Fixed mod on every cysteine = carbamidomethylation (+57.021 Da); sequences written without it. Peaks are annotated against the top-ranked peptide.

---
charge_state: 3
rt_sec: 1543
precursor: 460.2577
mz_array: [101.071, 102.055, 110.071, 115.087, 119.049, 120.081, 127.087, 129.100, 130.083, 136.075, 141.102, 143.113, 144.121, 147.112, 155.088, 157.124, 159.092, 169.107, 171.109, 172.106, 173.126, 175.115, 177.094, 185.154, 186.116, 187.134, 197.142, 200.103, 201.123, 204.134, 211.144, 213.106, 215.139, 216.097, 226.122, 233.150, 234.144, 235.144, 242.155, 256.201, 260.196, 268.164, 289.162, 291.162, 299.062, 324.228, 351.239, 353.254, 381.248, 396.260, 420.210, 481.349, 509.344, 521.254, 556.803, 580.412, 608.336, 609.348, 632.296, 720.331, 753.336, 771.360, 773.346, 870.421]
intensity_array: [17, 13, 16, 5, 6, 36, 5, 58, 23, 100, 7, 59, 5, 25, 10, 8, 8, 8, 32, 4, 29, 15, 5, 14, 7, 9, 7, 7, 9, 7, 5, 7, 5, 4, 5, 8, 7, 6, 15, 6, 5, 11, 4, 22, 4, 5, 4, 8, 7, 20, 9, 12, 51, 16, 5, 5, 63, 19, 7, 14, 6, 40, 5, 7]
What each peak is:
  147.112 y1
  234.144 y2
  291.162 y3
  420.210 y4
  521.254 y5
  771.360 y7
  870.421 y8
  396.260 b4
  509.344 b5
  129.100 y1-H2O
  753.336 y7-H2O
  481.349 a5
  268.164 internal GPL
  324.228 internal PLI
  381.248 internal GPLI
  102.055 imm. E
  136.075 imm. Y
Top hit: KGPLIVYSTEGSK (99%)
Intensity explained: 42%; Neutral mass: 1377.751 Da; Stretches of unproven order: K1-L4, Y7-S8

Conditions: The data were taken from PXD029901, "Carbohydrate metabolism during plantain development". The biological source of the sample is Musa AAB Group. Fruit pulp proteomes of two plantain banana cultivars were followed from bunch emergence to maturity to study starch and sugar synthesis and breakdown. Five plants per cultivar were sampled repeatedly, one fruit per plant, at successive weeks after bunch emergence (6 to 12 weeks analysed by proteomics), combined with metabolite quantification and flux modelling. Sample details: material: fruit pulp; extract: phenol extraction, ammonium acetate precipitation, tryptic digest. Digestion of the proteins employed trypsin. MS/MS acquired on Q Exactive.